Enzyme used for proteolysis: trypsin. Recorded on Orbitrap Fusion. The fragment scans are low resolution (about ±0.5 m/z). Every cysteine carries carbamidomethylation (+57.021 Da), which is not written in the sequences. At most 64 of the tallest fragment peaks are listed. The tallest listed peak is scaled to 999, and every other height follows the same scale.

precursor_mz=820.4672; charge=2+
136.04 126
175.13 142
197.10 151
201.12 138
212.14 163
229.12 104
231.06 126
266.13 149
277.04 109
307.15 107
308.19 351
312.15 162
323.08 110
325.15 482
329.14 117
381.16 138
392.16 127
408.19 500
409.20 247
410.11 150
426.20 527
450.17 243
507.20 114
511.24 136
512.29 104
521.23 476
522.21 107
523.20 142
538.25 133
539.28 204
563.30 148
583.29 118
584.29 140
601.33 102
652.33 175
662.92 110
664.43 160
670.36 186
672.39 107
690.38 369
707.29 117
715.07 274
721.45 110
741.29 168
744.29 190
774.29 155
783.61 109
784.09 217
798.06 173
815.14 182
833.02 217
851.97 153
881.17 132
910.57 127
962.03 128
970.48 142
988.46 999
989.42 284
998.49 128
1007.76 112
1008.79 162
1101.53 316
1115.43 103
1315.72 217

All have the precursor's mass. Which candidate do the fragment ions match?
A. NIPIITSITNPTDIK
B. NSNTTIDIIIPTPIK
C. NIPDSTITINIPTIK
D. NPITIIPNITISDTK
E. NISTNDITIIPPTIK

It is D, NPITIIPNITISDTK.

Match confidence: secure, 99%
Explained peaks: 212.14 b2; 231.06 y2-NH3; 307.15 b3-H2O; 308.19 b3-NH3; 325.15 b3; 408.19 b4-H2O; 426.20 b4; 450.17 y4; 511.24 a5; 521.23 b5-H2O; 539.28 b5; 563.30 y5; 652.33 b6; 664.43 y6; 715.07 y13(2+); 721.45 a7; 970.48 y9-H2O; 988.46 y9; 989.42 y9 M+1; 1101.53 y10; 1315.72 y12